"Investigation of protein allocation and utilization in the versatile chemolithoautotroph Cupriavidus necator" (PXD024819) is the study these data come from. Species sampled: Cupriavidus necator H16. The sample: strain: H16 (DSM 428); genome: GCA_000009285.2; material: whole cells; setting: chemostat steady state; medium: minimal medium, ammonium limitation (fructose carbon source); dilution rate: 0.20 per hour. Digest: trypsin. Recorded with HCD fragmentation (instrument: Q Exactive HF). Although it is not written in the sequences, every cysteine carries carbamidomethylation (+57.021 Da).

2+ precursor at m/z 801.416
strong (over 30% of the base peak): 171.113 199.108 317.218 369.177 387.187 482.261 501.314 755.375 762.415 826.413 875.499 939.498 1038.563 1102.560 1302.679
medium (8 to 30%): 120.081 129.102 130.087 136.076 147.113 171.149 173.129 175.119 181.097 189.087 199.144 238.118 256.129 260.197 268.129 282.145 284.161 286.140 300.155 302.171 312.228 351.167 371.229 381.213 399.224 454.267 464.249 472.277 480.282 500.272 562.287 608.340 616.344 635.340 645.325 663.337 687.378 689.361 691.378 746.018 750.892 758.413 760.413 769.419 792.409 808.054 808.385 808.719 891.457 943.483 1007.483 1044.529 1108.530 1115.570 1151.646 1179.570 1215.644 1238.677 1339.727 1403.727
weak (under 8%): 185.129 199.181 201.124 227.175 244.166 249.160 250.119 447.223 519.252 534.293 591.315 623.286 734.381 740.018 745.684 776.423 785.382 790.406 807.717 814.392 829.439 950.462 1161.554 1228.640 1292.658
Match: TPTSLYLAM[+15.9949]QYGLK
Estimated confidence: very strong, 99%
Molecular formula: C73H116N16O22S
Monoisotopic mass: 1600.8171 Da
Share of listed intensity explained: 72%
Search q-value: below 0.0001
Taxon: Cupriavidus necator
Precursor neutral mass: 1600.817 Da
Peak annotations: 129.102 is y1-H2O; 130.087 is y1-NH3; 136.076 is immonium Y; 147.113 is y1; 171.113 is a2; 173.129 is int SL-CO; 181.097 is b2-H2O; 185.129 is int LA; 189.087 is int TS; 199.108 is b2; 201.124 is int SL; 260.197 is y2; 268.129 is int PTS-H2O; 282.145 is b3-H2O; 284.161 is int TSL-H2O; 286.140 is int PTS; 300.155 is b3; 302.171 is int TSL; 317.218 is y3; 369.177 is b4-H2O; 387.187 is b4; 399.224 is int PTSL; 472.277 is a5; 480.282 is y4; 482.261 is b5-H2O; 500.272 is b5; 562.287 is int PTSLY; 591.315 is y5-NH3; 608.340 is y5; 635.340 is a6; 645.325 is b6-H2O; 663.337 is b6; 691.378 is y6-CH4SO; 750.892 is y13++; 755.375 is y6; 758.413 is b7-H2O; 762.415 is y7-CH4SO; 769.419 is precursor-CH4SO++; 776.423 is b7; 792.409 is precursor-H2O++; 826.413 is y7; 829.439 is b8-H2O; 875.499 is y8-CH4SO; 939.498 is y8; 1038.563 is y9-CH4SO; 1102.560 is y9; 1151.646 is y10-CH4SO; 1215.644 is y10; 1238.677 is y11-CH4SO; 1302.679 is y11; 1339.727 is y12-CH4SO; 1403.727 is y12